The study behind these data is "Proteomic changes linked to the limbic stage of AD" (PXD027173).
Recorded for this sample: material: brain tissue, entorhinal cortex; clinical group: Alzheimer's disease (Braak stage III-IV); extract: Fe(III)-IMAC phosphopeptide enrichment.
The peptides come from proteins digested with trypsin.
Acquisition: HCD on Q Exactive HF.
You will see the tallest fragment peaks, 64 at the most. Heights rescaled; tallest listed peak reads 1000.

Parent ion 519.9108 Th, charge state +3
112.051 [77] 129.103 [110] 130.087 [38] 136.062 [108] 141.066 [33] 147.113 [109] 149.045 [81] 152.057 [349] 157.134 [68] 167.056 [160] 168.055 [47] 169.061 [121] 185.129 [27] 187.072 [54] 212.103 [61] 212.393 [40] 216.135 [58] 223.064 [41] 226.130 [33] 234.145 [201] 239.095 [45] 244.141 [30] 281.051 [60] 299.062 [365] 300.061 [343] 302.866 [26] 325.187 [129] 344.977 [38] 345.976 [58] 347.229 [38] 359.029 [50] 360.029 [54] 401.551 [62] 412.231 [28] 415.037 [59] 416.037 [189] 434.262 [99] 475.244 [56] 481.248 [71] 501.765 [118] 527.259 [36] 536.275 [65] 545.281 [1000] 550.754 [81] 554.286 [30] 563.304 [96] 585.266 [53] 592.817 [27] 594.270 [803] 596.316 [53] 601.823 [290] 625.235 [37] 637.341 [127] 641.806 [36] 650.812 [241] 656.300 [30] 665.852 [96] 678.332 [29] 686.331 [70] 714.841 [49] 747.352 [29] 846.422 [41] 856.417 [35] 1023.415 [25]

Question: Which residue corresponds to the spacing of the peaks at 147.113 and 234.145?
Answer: It works out to 87.032, which fits serine (S) (residue mass 87.032).

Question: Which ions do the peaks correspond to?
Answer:
* 129.103 = y1-H2O+
* 130.087 = y1-NH3+
* 147.113 = y1+
* 157.134 = internal-AL-CO
* 169.061 = b2-H2O+
* 185.129 = internal-AL
* 187.072 = b2+
* 216.135 = y2-H2O+
* 226.130 = internal-SR-H2O
* 234.145 = y2+
* 244.141 = internal-SR
* 347.229 = y3+
* 434.262 = y4+
* 501.765 = y9-H3PO4++
* 545.281 = y10-H3PO4++
* 550.754 = y9++
* 563.304 = y5+
* 585.266 = y10-H2O++
* 594.270 = y10++
* 596.316 = b6-H2O+
* 601.823 = y11-H3PO4++
* 637.341 = y12-H3PO4++
* 641.806 = y11-H2O++
* 650.812 = y11++
* 665.852 = y13-H3PO4++
* 678.332 = y6+
* 686.331 = y12++
* 714.841 = y13++
* 747.352 = y7-H3PO4+
* 846.422 = y8-H3PO4+

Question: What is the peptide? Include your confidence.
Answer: EGALSRVS[+79.9663]DESLSK - 98%